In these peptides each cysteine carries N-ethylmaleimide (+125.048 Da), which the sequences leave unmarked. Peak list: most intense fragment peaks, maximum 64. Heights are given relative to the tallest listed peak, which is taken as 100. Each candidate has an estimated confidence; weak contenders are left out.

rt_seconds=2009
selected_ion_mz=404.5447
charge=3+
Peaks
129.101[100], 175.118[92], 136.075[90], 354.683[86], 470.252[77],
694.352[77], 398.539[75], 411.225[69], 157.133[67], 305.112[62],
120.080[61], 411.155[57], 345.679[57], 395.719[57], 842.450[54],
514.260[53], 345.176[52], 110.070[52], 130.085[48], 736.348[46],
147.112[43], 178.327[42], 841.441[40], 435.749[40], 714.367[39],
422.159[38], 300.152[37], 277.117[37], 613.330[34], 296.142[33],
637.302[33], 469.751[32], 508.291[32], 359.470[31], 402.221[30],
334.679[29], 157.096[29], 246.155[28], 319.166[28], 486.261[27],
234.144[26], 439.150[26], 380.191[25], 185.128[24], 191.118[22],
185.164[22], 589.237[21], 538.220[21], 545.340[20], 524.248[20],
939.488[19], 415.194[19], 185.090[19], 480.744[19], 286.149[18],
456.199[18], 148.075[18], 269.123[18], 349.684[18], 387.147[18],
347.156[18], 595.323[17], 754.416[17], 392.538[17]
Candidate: EREVVVLESK + an aluminium ion in place of three protons (+23.958 Da) (site open)
Assignment confidence: probable
Not ruled out: n/a
Ions assigned:
147.112 → y1
234.144 → y2
387.147 → y3
300.152 → y5++
349.684 → y6++
286.149 → b2
415.194 → b3
514.260 → b4
613.330 → b5
129.101 → y1-H2O
130.085 → y1-NH3
269.123 → b2-NH3
595.323 → b5-H2O
480.744 → b8-H2O++
524.248 → b9-H2O++
398.539 → precursor-H2O+++

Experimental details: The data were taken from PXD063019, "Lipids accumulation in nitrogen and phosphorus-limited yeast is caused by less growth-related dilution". The study's record names Yarrowia lipolytica and Rhodotorula toruloides. Conditions of this sample: strain: IFO0880; material: cells; method: label-free data-dependent acquisition, Orbitrap Fusion Lumos. Enzymatic digestion was performed using trypsin. MS/MS fragmentation: HCD.